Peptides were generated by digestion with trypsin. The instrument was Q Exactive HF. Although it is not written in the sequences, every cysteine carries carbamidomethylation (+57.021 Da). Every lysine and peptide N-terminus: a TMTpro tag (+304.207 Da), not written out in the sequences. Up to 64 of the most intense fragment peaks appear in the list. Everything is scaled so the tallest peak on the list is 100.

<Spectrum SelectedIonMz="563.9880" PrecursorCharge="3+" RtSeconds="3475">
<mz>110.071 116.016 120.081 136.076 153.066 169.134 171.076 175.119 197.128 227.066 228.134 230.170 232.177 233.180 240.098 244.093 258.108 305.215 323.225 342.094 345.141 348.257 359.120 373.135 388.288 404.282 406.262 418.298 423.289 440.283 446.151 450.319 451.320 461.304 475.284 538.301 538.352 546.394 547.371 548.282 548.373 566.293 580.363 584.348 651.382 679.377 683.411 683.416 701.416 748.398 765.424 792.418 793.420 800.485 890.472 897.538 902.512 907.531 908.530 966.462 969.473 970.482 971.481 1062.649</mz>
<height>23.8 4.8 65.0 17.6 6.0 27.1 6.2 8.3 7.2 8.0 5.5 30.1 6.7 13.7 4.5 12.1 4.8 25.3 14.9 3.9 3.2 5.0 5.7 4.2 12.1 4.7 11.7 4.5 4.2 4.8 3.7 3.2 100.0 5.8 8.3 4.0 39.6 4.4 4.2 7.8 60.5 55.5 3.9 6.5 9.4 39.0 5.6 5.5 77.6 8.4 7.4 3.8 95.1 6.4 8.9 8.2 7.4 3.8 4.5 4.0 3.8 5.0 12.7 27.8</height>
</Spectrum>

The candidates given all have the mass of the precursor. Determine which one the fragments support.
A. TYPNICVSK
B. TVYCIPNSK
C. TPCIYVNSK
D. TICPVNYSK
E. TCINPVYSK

E fits best.

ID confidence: very high
Labelled peaks:
* 136.076 = immonium Y
* 169.134 = PV-CO internal
* 197.128 = PV internal
* 228.134 = IN internal
* 305.215 = cleaved tag
* 406.262 = b1
* 451.320 = y1
* 538.301 = a2
* 538.352 = y2
* 548.282 = b2-H2O
* 566.293 = b2
* 651.382 = a3
* 679.377 = b3
* 683.411 = y3-H2O
* 701.416 = y3
* 765.424 = a4
* 793.420 = b4
* 800.485 = y4
* 890.472 = b5
* 897.538 = y5